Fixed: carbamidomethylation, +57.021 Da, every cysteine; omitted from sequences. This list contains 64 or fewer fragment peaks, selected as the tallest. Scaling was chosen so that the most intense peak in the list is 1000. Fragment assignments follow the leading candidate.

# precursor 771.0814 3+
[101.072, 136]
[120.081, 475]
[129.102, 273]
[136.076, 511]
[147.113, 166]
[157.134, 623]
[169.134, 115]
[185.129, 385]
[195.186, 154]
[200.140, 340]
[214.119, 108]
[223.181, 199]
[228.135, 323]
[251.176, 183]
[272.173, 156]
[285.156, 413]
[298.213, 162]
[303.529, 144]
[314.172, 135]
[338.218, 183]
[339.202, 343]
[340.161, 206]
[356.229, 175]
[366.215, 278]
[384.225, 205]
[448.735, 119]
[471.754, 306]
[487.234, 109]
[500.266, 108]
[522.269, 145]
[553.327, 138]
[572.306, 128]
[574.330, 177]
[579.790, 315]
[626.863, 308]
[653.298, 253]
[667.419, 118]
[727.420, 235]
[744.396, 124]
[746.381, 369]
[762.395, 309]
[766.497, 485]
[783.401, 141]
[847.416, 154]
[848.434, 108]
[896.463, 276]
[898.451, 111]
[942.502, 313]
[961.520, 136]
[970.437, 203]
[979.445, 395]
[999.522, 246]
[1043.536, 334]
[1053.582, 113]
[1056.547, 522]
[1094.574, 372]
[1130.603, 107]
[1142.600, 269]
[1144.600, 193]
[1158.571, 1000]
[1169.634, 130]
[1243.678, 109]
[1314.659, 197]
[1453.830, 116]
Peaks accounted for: 272.173 -> y2 | 572.306 -> y5 | 847.416 -> y7 | 214.119 -> b3 | 1053.582 -> b11 | 999.522 -> y9-H2O | 500.266 -> y9-H2O²⁺ | 101.072 -> Q immonium
Possible identities:
1) AAAIDLAGRDVLQAVQM[+15.9949]SVNPR: 0.60
Measured neutral mass: 2310.222 Da

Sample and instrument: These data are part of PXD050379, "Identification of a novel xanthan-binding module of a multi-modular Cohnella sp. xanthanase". The analysed material came from Cohnella sp. Sample details: strain: 56 VKM B-36720; genome: JAZDQE000000000; material: culture supernatant (secretome); extract: in-gel tryptic digest. The peptides result from digestion with trypsin. The peptide ions were fragmented by HCD; the mass spectrometer was Q Exactive HF.